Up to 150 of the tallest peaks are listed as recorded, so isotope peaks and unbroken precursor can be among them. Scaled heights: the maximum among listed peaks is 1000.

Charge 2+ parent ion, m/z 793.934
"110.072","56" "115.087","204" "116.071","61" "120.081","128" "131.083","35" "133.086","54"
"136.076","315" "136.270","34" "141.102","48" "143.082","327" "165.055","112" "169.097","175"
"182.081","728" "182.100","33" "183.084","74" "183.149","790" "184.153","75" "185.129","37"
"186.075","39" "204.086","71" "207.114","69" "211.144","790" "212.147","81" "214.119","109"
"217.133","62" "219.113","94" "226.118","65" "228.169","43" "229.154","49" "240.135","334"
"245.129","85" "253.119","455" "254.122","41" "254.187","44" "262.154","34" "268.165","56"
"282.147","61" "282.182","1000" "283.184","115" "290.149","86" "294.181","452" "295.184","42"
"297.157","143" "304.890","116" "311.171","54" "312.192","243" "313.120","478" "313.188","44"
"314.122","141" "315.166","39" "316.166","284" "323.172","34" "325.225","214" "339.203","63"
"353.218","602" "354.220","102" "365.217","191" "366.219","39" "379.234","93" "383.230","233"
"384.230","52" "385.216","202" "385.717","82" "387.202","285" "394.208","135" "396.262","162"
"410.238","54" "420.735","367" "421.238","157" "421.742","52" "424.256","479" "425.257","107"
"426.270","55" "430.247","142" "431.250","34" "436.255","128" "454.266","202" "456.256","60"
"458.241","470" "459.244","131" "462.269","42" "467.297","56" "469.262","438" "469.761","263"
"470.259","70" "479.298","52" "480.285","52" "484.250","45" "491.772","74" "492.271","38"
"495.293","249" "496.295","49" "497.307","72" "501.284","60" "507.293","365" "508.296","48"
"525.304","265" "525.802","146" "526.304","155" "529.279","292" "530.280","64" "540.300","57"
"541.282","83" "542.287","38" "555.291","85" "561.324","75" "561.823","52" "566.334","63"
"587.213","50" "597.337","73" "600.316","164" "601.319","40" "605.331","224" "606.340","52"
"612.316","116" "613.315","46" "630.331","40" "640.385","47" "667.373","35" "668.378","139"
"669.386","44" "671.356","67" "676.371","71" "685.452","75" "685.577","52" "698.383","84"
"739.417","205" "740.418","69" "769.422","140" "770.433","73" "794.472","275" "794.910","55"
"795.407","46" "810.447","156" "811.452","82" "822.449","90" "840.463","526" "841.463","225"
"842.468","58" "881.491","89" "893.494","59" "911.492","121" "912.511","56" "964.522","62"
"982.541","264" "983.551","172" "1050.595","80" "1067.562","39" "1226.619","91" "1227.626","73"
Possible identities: {"PAFAAAPAIATAAPIAY": "very high"}
Molecular formula: C76H115N17O20
Theoretical neutral mass: 1585.8504 Da
Share of listed intensity explained: 36%
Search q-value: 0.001
Neutral mass: 1585.853 Da
Peak labels:
int(PAI) 282.18
y1 182.08
int(APAI) 353.22
b5 458.24
y2 253.12
int(AAP) 240.14
Imm-Y 136.08
b6 529.28
b4 387.20
b3 316.17
int(PAIATA) 525.30
b11 982.54
y6 605.33
int(PAIAT) 454.27
b2 169.10
b11 isotope 983.55
b9 810.45
int(PAIATA) isotope 526.30
a5 430.25
b5 isotope 459.24
Imm-F 120.08
int(PAI) isotope 283.18
int(AAA) 214.12
int(APAI) isotope 354.22
b10 881.49
int(AFA) 290.15
b9 isotope 811.45
y1 isotope 183.08
b6 isotope 530.28
b11-H2O 964.52
a6 501.28
int(AAAP) 311.17
a2 141.10
y2 isotope 254.12
int(ATAA) 315.17
a5 isotope 431.25

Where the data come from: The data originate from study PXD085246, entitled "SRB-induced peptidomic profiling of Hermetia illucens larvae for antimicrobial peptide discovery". Sampled organism(s): Hermetia illucens. Sample details: material: whole larvae; time: fifth-instar larvae, 24 h after challenge; treatment: untreated control; extract: 8 M urea lysate, ultrafiltration filtrate (peptides). Prep note: protease digestion skipped. The instrument in this experiment was Q Exactive HF-X; ions were fragmented by HCD.